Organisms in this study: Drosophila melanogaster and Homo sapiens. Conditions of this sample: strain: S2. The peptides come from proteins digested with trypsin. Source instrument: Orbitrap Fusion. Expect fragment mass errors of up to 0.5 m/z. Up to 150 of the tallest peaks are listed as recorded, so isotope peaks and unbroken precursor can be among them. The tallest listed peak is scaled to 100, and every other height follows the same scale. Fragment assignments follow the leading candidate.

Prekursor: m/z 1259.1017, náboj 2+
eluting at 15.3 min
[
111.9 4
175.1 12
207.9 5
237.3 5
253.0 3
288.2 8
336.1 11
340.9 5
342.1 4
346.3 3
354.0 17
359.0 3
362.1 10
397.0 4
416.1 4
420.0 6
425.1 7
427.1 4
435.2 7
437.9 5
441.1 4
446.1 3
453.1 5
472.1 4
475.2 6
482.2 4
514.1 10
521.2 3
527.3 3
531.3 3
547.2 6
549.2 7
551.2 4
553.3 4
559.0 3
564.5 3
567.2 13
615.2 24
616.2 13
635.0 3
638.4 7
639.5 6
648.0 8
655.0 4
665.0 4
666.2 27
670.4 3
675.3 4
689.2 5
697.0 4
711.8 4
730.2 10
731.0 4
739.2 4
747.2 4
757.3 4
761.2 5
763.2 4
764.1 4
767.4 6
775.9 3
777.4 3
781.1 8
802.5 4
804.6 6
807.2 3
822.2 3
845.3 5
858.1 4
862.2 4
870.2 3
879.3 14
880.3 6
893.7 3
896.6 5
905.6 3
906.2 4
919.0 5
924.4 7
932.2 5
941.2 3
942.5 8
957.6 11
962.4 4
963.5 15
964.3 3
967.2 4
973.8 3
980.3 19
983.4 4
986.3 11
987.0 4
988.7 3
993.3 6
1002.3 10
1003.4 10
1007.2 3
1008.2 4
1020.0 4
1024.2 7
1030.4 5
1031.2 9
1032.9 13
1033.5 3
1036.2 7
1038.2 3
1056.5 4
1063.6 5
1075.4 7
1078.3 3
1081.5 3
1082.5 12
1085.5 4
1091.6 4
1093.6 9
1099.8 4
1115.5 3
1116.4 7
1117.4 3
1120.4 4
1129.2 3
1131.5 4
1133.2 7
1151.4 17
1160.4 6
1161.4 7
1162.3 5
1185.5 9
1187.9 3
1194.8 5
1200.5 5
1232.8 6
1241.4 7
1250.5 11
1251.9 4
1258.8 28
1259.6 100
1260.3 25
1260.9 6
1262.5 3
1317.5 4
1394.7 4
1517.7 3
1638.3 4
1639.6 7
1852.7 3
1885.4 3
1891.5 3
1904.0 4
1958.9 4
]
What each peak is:
- 175.1: y1
- 288.2: y2
- 336.1: b3-18
- 354.0: b3
- 425.1: a4
- 453.1: b4
- 514.1: y4
- 549.2: b5-18
- 567.2: b5
- 615.2: y5
- 616.2: y5 iso1
- 666.2: b6
- 670.4: y12^2+
- 730.2: y6
- 731.0: y6 iso1
- 763.2: b7-17
- 862.2: b8-17
- 879.3: b8
- 880.3: b8 iso1
- 962.4: b9-18
- 980.3: b9
- 986.3: y9
- 1002.3: b19^2+
- 1032.9: y19^2+
- 1082.5: y20^2+
- 1115.5: y10
- 1151.4: y21^2+
- 1160.4: b11-18
- 1161.4: b11-17
- 1162.3: b11-17 iso1
Best candidate: ESHVNVNVTPTSHEAANDTPEIR
Estimated probability: 99%
Not ruled out: none
Mods: none | Mass error: -0.1 ppm | Bonds covered: 15 of 22 | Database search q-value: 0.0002 | Stretches of unproven order: E1-S2, N7-V8, P10-T11, S12-H13, A15-N17, P20-E21